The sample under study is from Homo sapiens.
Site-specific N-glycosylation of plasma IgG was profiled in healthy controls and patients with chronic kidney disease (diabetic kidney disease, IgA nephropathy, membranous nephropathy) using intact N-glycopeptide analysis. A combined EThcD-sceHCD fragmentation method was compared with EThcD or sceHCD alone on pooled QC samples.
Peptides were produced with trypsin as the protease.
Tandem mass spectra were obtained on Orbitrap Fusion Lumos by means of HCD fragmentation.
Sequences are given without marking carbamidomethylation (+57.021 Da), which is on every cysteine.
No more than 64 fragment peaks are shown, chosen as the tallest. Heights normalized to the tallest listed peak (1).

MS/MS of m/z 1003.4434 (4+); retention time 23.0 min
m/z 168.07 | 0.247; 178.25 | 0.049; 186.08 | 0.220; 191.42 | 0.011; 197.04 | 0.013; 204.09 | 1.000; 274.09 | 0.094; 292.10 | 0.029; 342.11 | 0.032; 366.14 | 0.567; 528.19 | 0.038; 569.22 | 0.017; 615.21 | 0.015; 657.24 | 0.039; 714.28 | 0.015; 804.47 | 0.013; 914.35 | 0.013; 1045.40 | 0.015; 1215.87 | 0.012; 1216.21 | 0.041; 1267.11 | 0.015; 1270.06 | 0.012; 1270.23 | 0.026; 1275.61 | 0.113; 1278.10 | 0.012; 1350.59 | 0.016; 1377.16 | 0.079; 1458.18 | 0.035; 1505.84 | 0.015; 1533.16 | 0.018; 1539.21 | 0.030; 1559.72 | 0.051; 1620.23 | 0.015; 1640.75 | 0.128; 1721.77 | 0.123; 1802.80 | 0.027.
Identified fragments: {"y_2": 342.11, "y_5": 615.21, "y_6": 714.28, "y_8": 914.35, "y_9": 1045.40, "b_8": 804.47, "HexNAc-2H2O oxonium": 168.07, "HexNAc-H2O oxonium": 186.08, "HexNAc oxonium": 204.09, "HexHexNAc oxonium": 366.14, "Hex2HexNAc oxonium": 528.19, "Y1(2+)": 1275.61, "Y2(2+)": 1377.16, "Y3(2+)": 1458.18, "Y4(2+)": 1539.21, "Y5(2+)": 1620.23}
Candidate: LAGKPTHVNVSVVMAEVDGTCY with an N-glycan of about 1664 Da, composition not settled (confidence 90%)
Observed mass: 4009.744 Da